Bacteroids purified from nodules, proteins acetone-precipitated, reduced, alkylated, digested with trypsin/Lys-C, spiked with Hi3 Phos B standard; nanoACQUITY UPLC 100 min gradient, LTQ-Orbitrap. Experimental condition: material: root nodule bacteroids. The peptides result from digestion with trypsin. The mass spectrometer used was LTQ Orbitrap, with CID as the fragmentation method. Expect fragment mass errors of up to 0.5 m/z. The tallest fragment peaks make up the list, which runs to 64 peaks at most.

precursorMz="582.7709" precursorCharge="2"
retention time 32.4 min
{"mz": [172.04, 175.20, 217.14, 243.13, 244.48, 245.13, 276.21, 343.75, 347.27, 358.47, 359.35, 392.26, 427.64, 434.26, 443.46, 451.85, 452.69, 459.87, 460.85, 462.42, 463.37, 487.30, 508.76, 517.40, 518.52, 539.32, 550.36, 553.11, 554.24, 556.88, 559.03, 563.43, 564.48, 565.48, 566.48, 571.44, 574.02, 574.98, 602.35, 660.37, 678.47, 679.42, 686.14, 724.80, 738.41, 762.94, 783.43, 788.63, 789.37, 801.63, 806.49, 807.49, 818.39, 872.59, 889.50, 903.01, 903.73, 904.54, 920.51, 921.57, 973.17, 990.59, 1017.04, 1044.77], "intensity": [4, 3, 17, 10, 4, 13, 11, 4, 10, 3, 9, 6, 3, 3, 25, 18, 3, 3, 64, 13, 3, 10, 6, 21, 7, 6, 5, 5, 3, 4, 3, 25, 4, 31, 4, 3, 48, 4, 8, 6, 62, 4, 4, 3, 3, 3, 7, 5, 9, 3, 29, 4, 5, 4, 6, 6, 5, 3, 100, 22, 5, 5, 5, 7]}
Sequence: MLNQDTDATR 99%
Calculated mass: 1163.5241 Da
Residues whose order the peaks leave open: none
Peak annotations: y1 175.20, a2 217.14, b2 245.13, y2 276.21, y3 347.27, b3 359.35, y8-H2O 2+ 451.85, y8 2+ 460.85, y4 462.42, y4 iso1 463.37, b4 487.30, y9 2+ 517.40, y5 563.43, y5 iso1 564.48, precursor-H2O 2+ 574.02, b5 602.35, y6-H2O 660.37, y6 678.47, y6 iso1 679.42, y7-NH3 789.37, y7 806.49, y7 iso1 807.49, b7 818.39, b8 889.50, y8 920.51, y8 iso1 921.57, b9 990.59